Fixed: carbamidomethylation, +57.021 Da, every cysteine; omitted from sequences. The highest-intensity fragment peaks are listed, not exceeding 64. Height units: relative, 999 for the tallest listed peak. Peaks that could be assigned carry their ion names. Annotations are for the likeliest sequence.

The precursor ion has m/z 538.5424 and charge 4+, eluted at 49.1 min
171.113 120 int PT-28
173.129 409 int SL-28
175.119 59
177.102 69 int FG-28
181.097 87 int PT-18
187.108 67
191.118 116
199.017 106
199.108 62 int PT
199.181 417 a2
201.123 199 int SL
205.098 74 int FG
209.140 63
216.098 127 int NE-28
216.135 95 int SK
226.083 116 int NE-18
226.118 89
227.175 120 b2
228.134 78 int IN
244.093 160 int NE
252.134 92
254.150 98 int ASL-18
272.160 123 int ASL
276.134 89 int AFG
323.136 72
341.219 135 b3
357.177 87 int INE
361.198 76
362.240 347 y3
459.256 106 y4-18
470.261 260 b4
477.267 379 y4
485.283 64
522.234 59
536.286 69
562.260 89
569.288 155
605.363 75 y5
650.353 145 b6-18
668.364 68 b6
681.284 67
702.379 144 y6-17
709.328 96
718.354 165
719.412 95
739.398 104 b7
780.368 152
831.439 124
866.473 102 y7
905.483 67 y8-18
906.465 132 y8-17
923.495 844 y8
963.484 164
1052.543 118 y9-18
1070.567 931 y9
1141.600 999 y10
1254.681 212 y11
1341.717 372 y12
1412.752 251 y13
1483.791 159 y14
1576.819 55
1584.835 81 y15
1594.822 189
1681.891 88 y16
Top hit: IINEPTAASLAFGFNKDSKK
Estimated probability: 99%
PTMs: none; Monoisotopic mass: 2150.1372 Da; Intensity explained: 79%; Cleavages seen: 15 of 19; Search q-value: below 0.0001; Measured neutral mass: 2150.140 Da; Residues whose order the peaks leave open: F14-N15, S18-K20

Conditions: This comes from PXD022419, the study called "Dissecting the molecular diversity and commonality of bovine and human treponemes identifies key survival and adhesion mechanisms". Sample details: organism: Treponema phagedenis; material: cell pellet. enzyme=trypsin. The peptides were measured on Q Exactive.